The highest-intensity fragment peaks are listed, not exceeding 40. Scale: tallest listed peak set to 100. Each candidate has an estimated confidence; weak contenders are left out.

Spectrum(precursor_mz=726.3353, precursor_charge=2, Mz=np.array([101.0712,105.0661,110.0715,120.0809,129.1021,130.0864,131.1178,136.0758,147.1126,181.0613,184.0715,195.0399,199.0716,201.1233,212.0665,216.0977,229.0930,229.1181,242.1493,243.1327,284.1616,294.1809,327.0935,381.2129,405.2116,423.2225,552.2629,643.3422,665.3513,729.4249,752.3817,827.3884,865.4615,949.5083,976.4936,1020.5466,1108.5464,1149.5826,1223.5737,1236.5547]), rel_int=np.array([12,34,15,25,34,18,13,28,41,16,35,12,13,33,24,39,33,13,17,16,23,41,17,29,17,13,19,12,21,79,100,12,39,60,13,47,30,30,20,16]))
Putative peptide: NNDDQISLEEFK (high)
Monoisotopic mass: 1450.6576 Da | Precursor mass error: -1.1 ppm | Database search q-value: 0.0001 | Taxon: Danio rerio | Neutral mass: 1450.656 Da | Order taken from the database: D4-Q5
Peaks accounted for: 101.0712: imm(Q) | 120.0809: imm(F) | 129.1021: y1-H2O | 130.0864: y1-NH3 | 147.1126: y1 | 201.1233: int. IS | 212.0665: b2-NH3 | 229.0930: b2 | 242.1493: int. QI | 243.1327: int. LE | 294.1809: y2 | 327.0935: b3-NH3 | 405.2116: y3-H2O | 423.2225: y3 | 552.2629: y4 | 665.3513: y5 | 752.3817: y6 | 865.4615: y7 | 976.4936: y8-NH3 | 1108.5464: y9 | 1223.5737: y10

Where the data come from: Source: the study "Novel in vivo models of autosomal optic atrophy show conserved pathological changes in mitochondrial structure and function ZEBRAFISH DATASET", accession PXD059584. This sample is of Danio rerio origin. Digested with trypsin. The experiment used Q Exactive as its mass spectrometer. Note that fragments of known charge are reported as if singly charged.